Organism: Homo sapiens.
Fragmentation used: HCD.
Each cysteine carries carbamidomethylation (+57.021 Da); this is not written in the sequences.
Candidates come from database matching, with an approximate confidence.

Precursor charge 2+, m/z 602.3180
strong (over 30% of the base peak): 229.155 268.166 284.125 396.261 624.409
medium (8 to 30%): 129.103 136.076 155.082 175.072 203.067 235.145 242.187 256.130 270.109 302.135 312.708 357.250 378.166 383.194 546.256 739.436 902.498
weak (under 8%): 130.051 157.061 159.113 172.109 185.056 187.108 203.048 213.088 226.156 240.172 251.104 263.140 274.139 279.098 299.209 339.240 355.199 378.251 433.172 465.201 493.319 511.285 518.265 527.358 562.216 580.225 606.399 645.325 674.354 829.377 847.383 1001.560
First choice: DSVYDPGLKPL
Probability: 99%
Molecular formula: C55H86N12O18 | Calculated monoisotopic mass: 1202.6183 Da | Explained intensity: 89% | Backbone bonds with an ion: 7 of 10 | Protein: Carbonic anhydrase 5B, mitochondrial (CA5B, Q9Y2D0) | Location: 73-83 | Neutral mass: 1202.621 Da
Peaks accounted for: {"624.41": "y6", "284.13": "b3-H2O", "396.26": "PGLK internal", "229.16": "y2", "268.17": "PGL internal", "902.50": "y8", "203.07": "b2", "357.25": "y3", "302.14": "b3", "739.44": "y7", "383.19": "DPGL internal", "136.08": "Y immonium", "175.07": "a2", "312.71": "y6^2+", "155.08": "PG internal", "378.17": "VYD internal", "235.15": "VY-CO internal", "242.19": "LK internal", "270.11": "DPG internal", "185.06": "b2-H2O", "847.38": "b8", "279.10": "YD internal", "274.14": "a3", "263.14": "VY internal", "1001.56": "y9", "159.11": "SV-CO internal", "433.17": "YDPG internal", "580.23": "b5", "527.36": "y5", "465.20": "b4", "299.21": "GLK internal", "339.24": "y3-H2O", "187.11": "SV internal", "226.16": "KP internal", "213.09": "DP internal", "251.10": "YD-CO internal", "562.22": "b5-H2O", "829.38": "b8-H2O"}